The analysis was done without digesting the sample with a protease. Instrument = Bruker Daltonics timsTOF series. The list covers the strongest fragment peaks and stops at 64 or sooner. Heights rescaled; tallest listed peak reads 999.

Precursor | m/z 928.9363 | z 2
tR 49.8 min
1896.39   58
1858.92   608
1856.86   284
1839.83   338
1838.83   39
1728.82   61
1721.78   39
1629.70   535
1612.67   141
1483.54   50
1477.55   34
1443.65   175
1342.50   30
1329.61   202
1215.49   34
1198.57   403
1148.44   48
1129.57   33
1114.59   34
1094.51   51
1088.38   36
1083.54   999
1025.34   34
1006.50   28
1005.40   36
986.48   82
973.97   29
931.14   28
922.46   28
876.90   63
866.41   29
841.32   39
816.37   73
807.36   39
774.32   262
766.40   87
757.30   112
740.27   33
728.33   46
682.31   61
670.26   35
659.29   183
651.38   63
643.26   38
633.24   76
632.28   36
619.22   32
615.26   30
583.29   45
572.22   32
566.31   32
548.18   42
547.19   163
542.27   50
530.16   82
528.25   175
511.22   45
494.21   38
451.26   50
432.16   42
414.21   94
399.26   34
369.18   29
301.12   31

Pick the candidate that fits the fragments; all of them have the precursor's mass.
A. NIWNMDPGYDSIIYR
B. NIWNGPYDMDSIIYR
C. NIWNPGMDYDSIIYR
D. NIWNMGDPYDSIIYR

Answer A: NIWNMDPGYDSIIYR.

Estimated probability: 99%
Peak assignments: 301.12 is WN internal; 414.21 is b3; 432.16 is WNM internal; 451.26 is y3; 511.22 is b4-NH3; 528.25 is b4; 542.27 is y9 2+; 547.19 is WNMD internal; 548.18 is WNMD internal 13C; 651.38 is y5; 659.29 is b5; 757.30 is b6-NH3; 766.40 is y6; 774.32 is b6; 986.48 is y8; 1083.54 is y9; 1198.57 is y10; 1329.61 is y11; 1443.65 is y12; 1612.67 is y13-NH3; 1629.70 is y13; 1856.86 is precursor